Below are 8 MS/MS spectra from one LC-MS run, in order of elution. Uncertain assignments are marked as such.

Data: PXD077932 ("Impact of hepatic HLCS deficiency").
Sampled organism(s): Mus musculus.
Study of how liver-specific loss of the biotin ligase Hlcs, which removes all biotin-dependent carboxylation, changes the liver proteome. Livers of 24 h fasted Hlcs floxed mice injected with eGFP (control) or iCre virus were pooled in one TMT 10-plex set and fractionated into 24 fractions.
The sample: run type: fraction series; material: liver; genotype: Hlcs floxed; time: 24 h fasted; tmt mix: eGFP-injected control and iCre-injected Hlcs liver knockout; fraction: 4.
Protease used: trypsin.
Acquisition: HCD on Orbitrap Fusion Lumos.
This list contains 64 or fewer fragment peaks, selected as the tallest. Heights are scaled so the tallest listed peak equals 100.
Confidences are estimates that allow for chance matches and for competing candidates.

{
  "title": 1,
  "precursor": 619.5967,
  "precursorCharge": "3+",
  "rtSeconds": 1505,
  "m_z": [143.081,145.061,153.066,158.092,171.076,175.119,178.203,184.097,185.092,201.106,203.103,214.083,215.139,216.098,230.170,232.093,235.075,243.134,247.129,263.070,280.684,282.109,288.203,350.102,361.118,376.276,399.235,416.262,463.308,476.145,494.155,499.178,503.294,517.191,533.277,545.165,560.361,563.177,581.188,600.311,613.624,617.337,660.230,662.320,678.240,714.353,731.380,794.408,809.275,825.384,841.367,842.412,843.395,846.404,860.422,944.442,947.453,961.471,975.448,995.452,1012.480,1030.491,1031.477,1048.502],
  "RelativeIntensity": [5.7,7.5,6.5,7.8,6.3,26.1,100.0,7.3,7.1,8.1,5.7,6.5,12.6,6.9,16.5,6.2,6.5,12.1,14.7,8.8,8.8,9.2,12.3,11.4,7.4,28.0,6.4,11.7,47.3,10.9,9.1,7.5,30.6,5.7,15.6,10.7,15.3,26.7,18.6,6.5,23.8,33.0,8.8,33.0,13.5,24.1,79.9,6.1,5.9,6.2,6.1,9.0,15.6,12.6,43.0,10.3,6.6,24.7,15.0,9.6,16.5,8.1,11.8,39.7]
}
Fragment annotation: 175.119 [y1] | 288.203 [y2] | 416.262 [y3] | 503.294 [y4] | 617.337 [y5] | 731.380 [y6] | 860.422 [y7] | 961.471 [y8] | 1048.502 [y9] | 145.061 [b2] | 232.093 [b3] | 494.155 [b5] | 581.188 [b6] | 678.240 [b7] | 809.275 [b8] | 158.092 [y1-NH3] | 399.235 [y3-NH3] | 600.311 [y5-NH3] | 714.353 [y6-NH3] | 842.412 [y7-H2O] | 843.395 [y7-NH3] | 944.442 [y8-NH3] | 1030.491 [y9-H2O] | 1031.477 [y9-NH3] | 214.083 [b3-H2O] | 361.118 [b4-H2O] | 476.145 [b5-H2O] | 517.191 [b6-CH4SO] | 563.177 [b6-H2O] | 660.230 [b7-H2O] | 185.092 [internal-SP] | 216.098 [internal-SQ] | 235.075 [internal-SM[Oxidation]] | 263.070 [internal-M[Oxidation]D] | 350.102 [internal-SM[Oxidation]D]
Top candidate: SGSM[Oxidation]DSPMSTENNSQLR [confident]
Monoisotopic mass: 1855.7676 Da
Share of listed intensity explained: 55%
Protein: von Willebrand factor A domain-containing protein 5A (Vwa5a, Q99KC8)
Stretches of unproven order: S1-G2, M4-D5

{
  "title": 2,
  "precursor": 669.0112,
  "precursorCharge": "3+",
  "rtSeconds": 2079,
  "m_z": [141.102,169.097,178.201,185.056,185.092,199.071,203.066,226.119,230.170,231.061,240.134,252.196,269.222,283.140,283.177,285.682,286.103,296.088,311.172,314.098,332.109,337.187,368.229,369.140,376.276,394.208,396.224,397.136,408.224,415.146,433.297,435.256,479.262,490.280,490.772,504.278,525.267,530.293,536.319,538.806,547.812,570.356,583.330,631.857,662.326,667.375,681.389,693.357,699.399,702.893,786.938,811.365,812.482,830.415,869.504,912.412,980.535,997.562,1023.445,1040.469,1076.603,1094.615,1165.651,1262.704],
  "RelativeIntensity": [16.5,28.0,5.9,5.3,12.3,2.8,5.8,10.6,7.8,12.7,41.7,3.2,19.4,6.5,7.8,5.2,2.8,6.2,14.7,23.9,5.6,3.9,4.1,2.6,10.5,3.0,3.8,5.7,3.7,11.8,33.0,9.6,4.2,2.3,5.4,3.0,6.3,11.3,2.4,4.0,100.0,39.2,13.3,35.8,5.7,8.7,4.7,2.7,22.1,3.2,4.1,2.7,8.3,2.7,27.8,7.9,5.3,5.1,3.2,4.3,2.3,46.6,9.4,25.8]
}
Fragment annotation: 376.276 [y1] | 433.297 [y2] | 570.356 [y3] | 285.682 [y3^2] | 699.399 [y4] | 812.482 [y5] | 869.504 [y6] | 435.256 [y6^2] | 997.562 [y7] | 1094.615 [y8] | 547.812 [y8^2] | 1165.651 [y9] | 583.330 [y9^2] | 1262.704 [y10] | 631.857 [y10^2] | 667.375 [y11^2] | 702.893 [y12^2] | 786.938 [y14^2] | 231.061 [b2] | 332.109 [b3] | 681.389 [y4-H2O] | 980.535 [y7-NH3] | 490.280 [y7-H2O^2] | 490.772 [y7-NH3^2] | 1076.603 [y8-H2O] | 538.806 [y8-H2O^2] | 314.098 [b3-H2O] | 415.146 [b4-H2O] | 203.066 [a2] | 141.102 [internal-PA-CO] | 169.097 [internal-PA] | 226.119 [internal-PQ] | 240.134 [internal-PAA] | 283.140 [internal-PQG] | 311.172 [internal-PAAA] | 337.187 [internal-APAP] | 394.208 [internal-PAPQ] | 396.224 [internal-PQGL] | 408.224 [internal-PAAAP] | 479.262 [internal-PAAAPA] | 525.267 [internal-PQGLE] | 662.326 [internal-PQGLEH] | 230.170 [intact tag]
Top candidate: DDTTPAAAPAPQGLEHGK[TMT6plex] [confident]
Monoisotopic mass: 2004.0115 Da
Share of listed intensity explained: 85%
Protein: FAD-linked sulfhydryl oxidase ALR (Gfer, P56213)
Stretches of unproven order: P5-A6

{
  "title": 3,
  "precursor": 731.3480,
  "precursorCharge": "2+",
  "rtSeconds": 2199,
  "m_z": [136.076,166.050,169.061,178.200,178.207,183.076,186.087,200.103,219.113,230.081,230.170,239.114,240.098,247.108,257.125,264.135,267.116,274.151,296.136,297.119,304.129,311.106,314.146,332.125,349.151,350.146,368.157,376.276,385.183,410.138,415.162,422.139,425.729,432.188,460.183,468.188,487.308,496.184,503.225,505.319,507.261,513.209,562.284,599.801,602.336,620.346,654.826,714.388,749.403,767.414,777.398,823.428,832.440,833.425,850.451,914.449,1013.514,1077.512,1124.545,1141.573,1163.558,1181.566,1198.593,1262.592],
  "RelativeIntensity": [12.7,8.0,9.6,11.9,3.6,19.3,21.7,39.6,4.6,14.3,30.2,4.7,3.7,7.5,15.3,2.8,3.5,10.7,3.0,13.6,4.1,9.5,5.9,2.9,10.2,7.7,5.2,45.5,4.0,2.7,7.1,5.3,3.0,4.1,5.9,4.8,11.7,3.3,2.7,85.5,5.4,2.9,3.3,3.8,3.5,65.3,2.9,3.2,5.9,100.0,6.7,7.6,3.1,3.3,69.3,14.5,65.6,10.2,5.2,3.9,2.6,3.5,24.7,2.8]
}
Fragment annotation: 376.276 [y1] | 505.319 [y2] | 620.346 [y3] | 767.414 [y4] | 914.449 [y5] | 1077.512 [y6] | 1262.592 [y8] | 200.103 [b2] | 257.125 [b3] | 385.183 [b4] | 487.308 [y2-H2O] | 602.336 [y3-H2O] | 749.403 [y4-H2O] | 850.451 [y5-CH4SO] | 1013.514 [y6-CH4SO] | 1141.573 [y7-CH4SO] | 1198.593 [y8-CH4SO] | 183.076 [b2-NH3] | 239.114 [b3-H2O] | 240.098 [b3-NH3] | 368.157 [b4-NH3] | 186.087 [internal-QG] | 311.106 [internal-YM[Oxidation]] | 314.146 [internal-QGQ] | 349.151 [internal-GQY] | 410.138 [internal-M[Oxidation]FD] | 496.184 [internal-GQYM[Oxidation]] | 136.076 [imm(Y)] | 230.170 [intact tag]
Top candidate: AQGQYM[Oxidation]FDEK[TMT6plex] [confident]
Monoisotopic mass: 1460.6809 Da
Share of listed intensity explained: 78%
Protein: Ethanolamine-phosphate phospho-lyase (Etnppl, Q8BWU8)
Stretches of unproven order: A1-Q2

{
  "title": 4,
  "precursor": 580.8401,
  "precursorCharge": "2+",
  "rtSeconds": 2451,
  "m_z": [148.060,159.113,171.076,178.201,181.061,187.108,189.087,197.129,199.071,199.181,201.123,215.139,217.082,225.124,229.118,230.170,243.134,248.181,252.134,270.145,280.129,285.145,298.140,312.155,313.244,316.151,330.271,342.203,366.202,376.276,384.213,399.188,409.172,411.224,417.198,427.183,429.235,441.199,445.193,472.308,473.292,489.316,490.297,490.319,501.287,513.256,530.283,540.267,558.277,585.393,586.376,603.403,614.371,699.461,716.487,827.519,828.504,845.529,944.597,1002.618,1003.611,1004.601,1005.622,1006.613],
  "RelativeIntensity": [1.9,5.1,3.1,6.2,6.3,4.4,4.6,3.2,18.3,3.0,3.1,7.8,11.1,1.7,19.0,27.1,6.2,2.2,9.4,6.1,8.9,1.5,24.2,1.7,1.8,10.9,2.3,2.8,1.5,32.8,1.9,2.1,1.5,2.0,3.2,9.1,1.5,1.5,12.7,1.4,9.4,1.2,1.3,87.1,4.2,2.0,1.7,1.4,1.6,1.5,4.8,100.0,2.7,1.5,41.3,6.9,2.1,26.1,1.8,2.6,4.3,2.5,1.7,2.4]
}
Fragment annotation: 376.276 [y1] | 490.319 [y2] | 603.403 [y3] | 716.487 [y4] | 845.529 [y5] | 944.597 [y6] | 217.082 [b2] | 316.151 [b3] | 445.193 [b4] | 558.277 [b5] | 472.308 [y2-H2O] | 473.292 [y2-NH3] | 585.393 [y3-H2O] | 586.376 [y3-NH3] | 699.461 [y4-NH3] | 827.519 [y5-H2O] | 828.504 [y5-NH3] | 199.071 [b2-H2O] | 298.140 [b3-H2O] | 427.183 [b4-H2O] | 540.267 [b5-H2O] | 189.087 [a2] | 417.198 [a4] | 530.283 [a5] | 159.113 [internal-SV-CO] | 187.108 [internal-SV] | 201.123 [internal-VE-CO] | 215.139 [internal-EI-CO] | 225.124 [internal-EI-H2O] | 229.118 [internal-VE] | 243.134 [internal-EI] | 342.203 [internal-VEI] | 429.235 [internal-SVEI] | 230.170 [intact tag]
Top candidate: ESVEIINK[TMT6plex] [confident]
Monoisotopic mass: 1159.6651 Da
Share of listed intensity explained: 84%
Protein: Ornithine aminotransferase, mitochondrial (Oat, P29758)
Stretches of unproven order: E1-S2

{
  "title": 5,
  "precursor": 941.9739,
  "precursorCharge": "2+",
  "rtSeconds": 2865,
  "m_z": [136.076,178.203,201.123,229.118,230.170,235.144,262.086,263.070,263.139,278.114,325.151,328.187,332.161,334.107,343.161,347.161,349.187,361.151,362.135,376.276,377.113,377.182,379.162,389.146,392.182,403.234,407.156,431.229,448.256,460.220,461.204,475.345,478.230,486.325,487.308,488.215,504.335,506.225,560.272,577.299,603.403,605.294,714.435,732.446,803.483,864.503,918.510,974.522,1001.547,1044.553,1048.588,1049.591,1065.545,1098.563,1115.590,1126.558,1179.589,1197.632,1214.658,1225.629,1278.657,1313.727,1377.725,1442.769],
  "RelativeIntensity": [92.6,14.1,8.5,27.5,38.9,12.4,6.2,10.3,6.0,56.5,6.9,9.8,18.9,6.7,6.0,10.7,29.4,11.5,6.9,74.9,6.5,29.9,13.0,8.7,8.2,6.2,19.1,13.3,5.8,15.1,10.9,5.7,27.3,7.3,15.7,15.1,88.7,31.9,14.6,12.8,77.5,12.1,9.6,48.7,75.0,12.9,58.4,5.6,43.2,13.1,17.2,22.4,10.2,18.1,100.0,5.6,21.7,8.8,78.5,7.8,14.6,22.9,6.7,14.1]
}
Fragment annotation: 376.276 [y1] | 504.335 [y2] | 603.403 [y3] | 732.446 [y4] | 803.483 [y5] | 918.510 [y6] | 1065.545 [y7] | 1179.589 [y8] | 1278.657 [y9] | 1377.725 [y10] | 278.114 [b3] | 377.182 [b4] | 506.225 [b5] | 605.294 [b6] | 486.325 [y2-H2O] | 487.308 [y2-NH3] | 714.435 [y4-H2O] | 1001.547 [y7-CH4SO] | 1115.590 [y8-CH4SO] | 1214.658 [y9-CH4SO] | 1313.727 [y10-CH4SO] | 1442.769 [y11-CH4SO] | 488.215 [b5-H2O] | 349.187 [a4] | 478.230 [a5] | 577.299 [a6] | 201.123 [internal-VE-CO] | 229.118 [internal-VE] | 235.144 [internal-YV-CO] | 262.086 [internal-NM[Oxidation]] | 263.070 [internal-M[Oxidation]D] | 263.139 [internal-YV] | 328.187 [internal-VEV] | 334.107 [internal-M[Oxidation]DA] | 361.151 [internal-VNM[Oxidation]] | 377.113 [internal-NM[Oxidation]D] | 392.182 [internal-YVE] | 460.220 [internal-VVNM[Oxidation]] | 136.076 [imm(Y)] | 230.170 [intact tag]
Top candidate: GGYVEVVNM[Oxidation]DAEVQK[TMT6plex] [confident]
Monoisotopic mass: 1881.9345 Da
Share of listed intensity explained: 82%
Protein: Alanine aminotransferase 1 (Gpt, Q8QZR5)
Stretches of unproven order: G1-Y3

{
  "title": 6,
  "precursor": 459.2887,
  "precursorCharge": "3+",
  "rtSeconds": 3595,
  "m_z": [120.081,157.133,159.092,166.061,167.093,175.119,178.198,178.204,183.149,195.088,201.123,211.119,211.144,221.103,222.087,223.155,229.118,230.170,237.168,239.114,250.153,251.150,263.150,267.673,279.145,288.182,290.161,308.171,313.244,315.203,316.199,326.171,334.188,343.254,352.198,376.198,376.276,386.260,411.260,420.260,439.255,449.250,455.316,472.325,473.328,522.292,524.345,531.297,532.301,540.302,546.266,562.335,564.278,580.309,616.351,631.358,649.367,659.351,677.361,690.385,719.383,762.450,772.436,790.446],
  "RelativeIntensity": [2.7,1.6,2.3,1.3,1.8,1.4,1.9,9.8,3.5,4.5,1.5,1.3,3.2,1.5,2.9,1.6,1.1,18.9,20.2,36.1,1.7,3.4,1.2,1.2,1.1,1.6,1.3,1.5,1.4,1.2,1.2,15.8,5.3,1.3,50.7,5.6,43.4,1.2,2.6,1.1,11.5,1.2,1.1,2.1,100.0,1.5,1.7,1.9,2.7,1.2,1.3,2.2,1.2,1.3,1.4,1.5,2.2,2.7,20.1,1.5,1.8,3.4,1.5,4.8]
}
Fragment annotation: 376.276 [y1] | 473.328 [y2] | 237.168 [y2^2] | 239.114 [b2] | 352.198 [b3] | 449.250 [b4] | 562.335 [b5] | 677.361 [b6] | 790.446 [b7] | 455.316 [y2-H2O] | 221.103 [b2-H2O] | 334.188 [b3-H2O] | 659.351 [b6-H2O] | 772.436 [b7-H2O] | 211.119 [a2] | 649.367 [a6] | 762.450 [a7] | 183.149 [internal-LP-CO] | 201.123 [internal-ID-CO] | 211.144 [internal-LP] | 223.155 [internal-HL-CO] | 229.118 [internal-ID] | 251.150 [internal-HL] | 326.171 [internal-PID] | 439.255 [internal-LPID] | 230.170 [intact tag]
Top candidate: THLPIDLLPK[TMT6plex] [confident]
Monoisotopic mass: 1374.8438 Da
Share of listed intensity explained: 82%
Protein: Sulfotransferase 1B1 (Sult1b1, Q9QWG7)
Stretches of unproven order: T1-H2

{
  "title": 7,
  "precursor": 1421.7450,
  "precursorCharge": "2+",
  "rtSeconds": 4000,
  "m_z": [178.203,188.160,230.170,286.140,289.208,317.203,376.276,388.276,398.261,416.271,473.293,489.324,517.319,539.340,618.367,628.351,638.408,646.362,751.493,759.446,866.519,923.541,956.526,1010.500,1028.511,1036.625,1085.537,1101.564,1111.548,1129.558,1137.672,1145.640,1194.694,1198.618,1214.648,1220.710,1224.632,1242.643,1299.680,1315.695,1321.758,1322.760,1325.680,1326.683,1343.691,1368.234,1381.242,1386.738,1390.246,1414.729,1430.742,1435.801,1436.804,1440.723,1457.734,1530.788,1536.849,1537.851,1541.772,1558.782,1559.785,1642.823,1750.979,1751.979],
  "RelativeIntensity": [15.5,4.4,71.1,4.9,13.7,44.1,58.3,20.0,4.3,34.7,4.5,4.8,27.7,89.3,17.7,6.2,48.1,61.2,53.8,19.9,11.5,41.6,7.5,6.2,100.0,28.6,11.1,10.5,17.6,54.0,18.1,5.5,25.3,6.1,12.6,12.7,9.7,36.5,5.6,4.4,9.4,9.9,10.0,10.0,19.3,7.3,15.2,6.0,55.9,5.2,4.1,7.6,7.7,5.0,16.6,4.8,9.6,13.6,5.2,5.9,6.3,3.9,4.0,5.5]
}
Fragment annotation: 376.276 [y1] | 539.340 [y2] | 638.408 [y3] | 751.493 [y4] | 866.519 [y5] | 923.541 [y6] | 1036.625 [y7] | 1137.672 [y8] | 317.203 [b1] | 416.271 [b2] | 517.319 [b3] | 646.362 [b4] | 759.446 [b5] | 1028.511 [b8] | 1129.558 [b9] | 1242.643 [b10] | 1343.691 [b11] | 1457.734 [b12] | 1558.782 [b13] | 1220.710 [y9-CH4SO] | 1321.758 [y10-CH4SO] | 1435.801 [y11-CH4SO] | 1536.849 [y12-CH4SO] | 1750.979 [y14-CH4SO] | 398.261 [b2-H2O] | 628.351 [b4-H2O] | 1010.500 [b8-H2O] | 1111.548 [b9-H2O] | 1224.632 [b10-H2O] | 1325.680 [b11-H2O] | 289.208 [a1] | 388.276 [a2] | 489.324 [a3] | 618.367 [a4] | 1101.564 [a9] | 1214.648 [a10] | 1315.695 [a11] | 1530.788 [a13] | 286.140 [internal-LGD] | 230.170 [intact tag] | 1322.760 [y10-CH4SO M+1] | 1326.683 [b11-H2O M+1] | 1436.804 [y11-CH4SO M+1] | 1537.851 [y12-CH4SO M+1] | 1559.785 [b13 M+1] | 1751.979 [y14-CH4SO M+1]
Top candidate: [TMT6plex]-SVTELN[Ammonia-loss]GDTITNTM[Oxidation]TLGDIVYK[TMT6plex] [leaning]

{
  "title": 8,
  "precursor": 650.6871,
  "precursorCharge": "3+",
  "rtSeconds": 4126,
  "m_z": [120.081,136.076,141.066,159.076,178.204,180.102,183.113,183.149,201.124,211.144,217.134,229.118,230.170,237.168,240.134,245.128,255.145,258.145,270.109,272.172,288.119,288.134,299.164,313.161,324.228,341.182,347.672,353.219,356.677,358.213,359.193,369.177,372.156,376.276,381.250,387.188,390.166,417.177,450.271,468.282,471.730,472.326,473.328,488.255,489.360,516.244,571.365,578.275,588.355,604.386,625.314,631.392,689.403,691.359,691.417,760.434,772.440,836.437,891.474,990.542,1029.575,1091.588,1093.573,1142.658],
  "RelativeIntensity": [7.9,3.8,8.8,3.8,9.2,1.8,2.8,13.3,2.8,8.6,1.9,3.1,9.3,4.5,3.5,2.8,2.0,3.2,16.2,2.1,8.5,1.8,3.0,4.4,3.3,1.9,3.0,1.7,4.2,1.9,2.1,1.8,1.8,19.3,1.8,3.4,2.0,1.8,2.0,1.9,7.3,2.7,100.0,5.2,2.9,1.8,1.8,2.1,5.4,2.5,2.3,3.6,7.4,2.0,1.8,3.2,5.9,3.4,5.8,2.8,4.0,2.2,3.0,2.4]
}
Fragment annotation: 376.276 [y1] | 473.328 [y2] | 237.168 [y2^2] | 588.355 [y3] | 689.403 [y4] | 836.437 [y5] | 1093.573 [y8] | 159.076 [b2] | 288.119 [b3] | 387.188 [b4] | 772.440 [y5-CH4SO] | 1029.575 [y8-CH4SO] | 1142.658 [y9-CH4SO] | 141.066 [b2-H2O] | 270.109 [b3-H2O] | 369.177 [b4-H2O] | 516.244 [b5-H2O] | 359.193 [a4] | 183.113 [internal-SL-H2O] | 183.149 [internal-PI-CO] | 201.124 [internal-SL] | 211.144 [internal-PI] | 217.134 [internal-FP-CO] | 229.118 [internal-EV] | 240.134 [internal-LGS-H2O] | 245.128 [internal-FP] | 258.145 [internal-LGS] | 324.228 [internal-PIL] | 358.213 [internal-FPI] | 381.250 [internal-PILG] | 468.282 [internal-PILGS] | 120.081 [imm(F)] | 230.170 [intact tag]
Top candidate: GTEVFPILGSLM[Oxidation]TDPK[TMT6plex] [confident]
Monoisotopic mass: 1949.0383 Da
Share of listed intensity explained: 74%
Protein: Cytochrome P450 2A12 (Cyp2a12, P56593)
Stretches of unproven order: G1-T2, F5-L8, G9-L11